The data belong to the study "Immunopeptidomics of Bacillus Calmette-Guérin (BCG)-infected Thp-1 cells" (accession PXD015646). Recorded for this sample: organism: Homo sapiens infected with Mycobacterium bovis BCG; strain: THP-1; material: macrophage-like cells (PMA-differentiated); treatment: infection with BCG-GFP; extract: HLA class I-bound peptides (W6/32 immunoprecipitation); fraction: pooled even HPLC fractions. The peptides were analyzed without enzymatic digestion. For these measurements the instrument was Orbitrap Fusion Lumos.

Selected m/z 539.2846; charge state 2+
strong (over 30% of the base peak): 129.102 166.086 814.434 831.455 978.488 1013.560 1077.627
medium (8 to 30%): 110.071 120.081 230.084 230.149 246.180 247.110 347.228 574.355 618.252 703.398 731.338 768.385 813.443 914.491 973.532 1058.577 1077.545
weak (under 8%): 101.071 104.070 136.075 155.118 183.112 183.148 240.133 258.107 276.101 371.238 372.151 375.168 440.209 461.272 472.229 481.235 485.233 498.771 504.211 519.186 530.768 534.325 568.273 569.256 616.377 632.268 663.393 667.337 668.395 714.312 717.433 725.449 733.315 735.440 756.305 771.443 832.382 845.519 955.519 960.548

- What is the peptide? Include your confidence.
  VM[Oxidation]QENITKV
Assignment confidence: very strong, 99%

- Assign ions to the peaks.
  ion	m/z
imm(Q)	101.071
b2-CH4SO	183.112
int TK	230.149
y2	246.180
b2	247.110
int QE	258.107
int M[Oxidation]Q	276.101
y3	347.228
int QEN	372.151
b3	375.168
b4-CH4SO	440.209
b8-NH3^2	472.229
y8-NH3^2	481.235
int QENI	485.233
b4	504.211
int M[Oxidation]QEN	519.186
prec-NH3^2	530.768
y5	574.355
b5	618.252
b6-CH4SO	667.337
y6	703.398
b6-NH3	714.312
b6	731.338
b7-CH4SO	768.385
y7-H2O	813.443
y7-NH3	814.434
y7	831.455
b7	832.382
y8-CH4SO	914.491
y8	978.488

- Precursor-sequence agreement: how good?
  Taking 539.2841 as the calculated m/z, the error equals +1.0 ppm.

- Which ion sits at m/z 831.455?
  Peak m/z 831.455 -> y7: the last 7 residues (QENITKV), charge 1+.